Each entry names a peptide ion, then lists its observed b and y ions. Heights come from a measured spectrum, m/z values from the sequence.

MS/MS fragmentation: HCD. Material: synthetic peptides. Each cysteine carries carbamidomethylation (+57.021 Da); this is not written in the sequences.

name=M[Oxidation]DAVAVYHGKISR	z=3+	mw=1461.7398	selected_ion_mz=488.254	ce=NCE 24
        Peak         Mass          int        label
---------------------------------------------------
           1       175.12            1          y1+
           2       262.15            1          y2+
           3       263.07           25          b2+
           4       280.68            1         y5++
           5       334.11           22          b3+
           6       349.21            8         y6++
           7       375.24            2          y3+
           8       430.74           14         y7++
           9       433.18            6          b4+
          10       452.21            2         b8++
          11       480.27           22         y8++
          12       480.72            1         b9++
          13       503.33            1          y4+
          14       504.21            2          b5+
          15       515.79          100         y9++
          16       560.35           13          y5+
          17       565.33           69        y10++
          18       600.85           62        y11++
          19       603.28            1          b6+
          20       658.36           30        y12++
          21       697.41            5          y6+
          22       766.34            1          b7+
          23       860.47            4          y7+
          24       959.54            1          y8+
          25      1030.58            1          y9+

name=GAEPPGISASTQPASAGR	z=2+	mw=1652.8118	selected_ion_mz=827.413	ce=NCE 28
        Peak         Mass          int        label
---------------------------------------------------
           1       129.07            1          b2+
           2       175.12            1          y1+
           3       232.14            1          y2+
           4       258.11            1          b3+
           5       303.18            1          y3+
           6       355.16            1          b4+
           7       390.21            1          y4+
           8       461.25            1          y5+
           9       509.24            1          b6+
          10       558.30            6          y6+
          11       622.32            7          b7+
          12       650.34            3        y14++
          13       686.36            1          y7+
          14       698.86          100        y15++
          15       709.35            1          b8+
          16       763.38            1        y16++
          17       780.39            1          b9+
          18       787.41            1          y8+
          19       867.42            1         b10+
          20       874.44            3          y9+
          21       945.47            3         y10+
          22       968.47            1         b11+
          23      1032.51           12         y11+
          24      1096.53            1         b12+
          25      1145.59            1         y12+
          26      1202.61            1         y13+
          27      1299.67            6         y14+
          28      1396.72            1         y15+

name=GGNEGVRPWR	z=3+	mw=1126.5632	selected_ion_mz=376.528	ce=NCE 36
        Peak         Mass          int        label
---------------------------------------------------
           1       115.05           34          b2+
           2       175.12          100          y1+
           3       307.68           22         y4++
           4       357.21           11         y5++
           5       361.20           13          y2+
           6       385.72           65         y6++
           7       450.25           31         y7++
           8       458.25           95          y3+

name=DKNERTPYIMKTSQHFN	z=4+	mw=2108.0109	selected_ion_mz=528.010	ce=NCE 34
        Peak         Mass          int        label
---------------------------------------------------
           1       133.06          100          y1+
           2       244.13           17          b2+
           3       280.13           53          y2+
           4       316.64            2         y5++
           5       322.16            5         b5++
           6       358.17           10          b3+
           7       372.69            7         b6++
           8       373.19            2        b9+++
           9       417.19           28          y3+
          10       421.21            6         b7++
          11       431.21            9         y7++
          12       455.89            3       y11+++
          13       493.25           11       b12+++
          14       496.73            7         y8++
          15       502.74           40         b8++
          16       541.61            3       y13+++
          17       553.28            9         y9++
          18       559.29           59         b9++
          19       564.95            2       b14+++
          20       584.62            8       y14+++
          21       610.64           20       b15+++
          22       622.64           23       y15+++
          23       624.81            9        b10++
          24       634.81            2        y10++
          25       643.32            2          b5+
          26       659.66            3       b16+++
          27       683.33            3        y11++
          28       688.85            3        b11++
          29       733.33           23          y6+
          30       744.36            5          b6+
          31       861.42            8          y7+
          32       876.43            2        y14++
          33       915.45            3        b15++
          34       992.46            4          y8+
          35      1004.48           10          b8+
          36      1117.56            7          b9+
          37      1248.60            2         b10+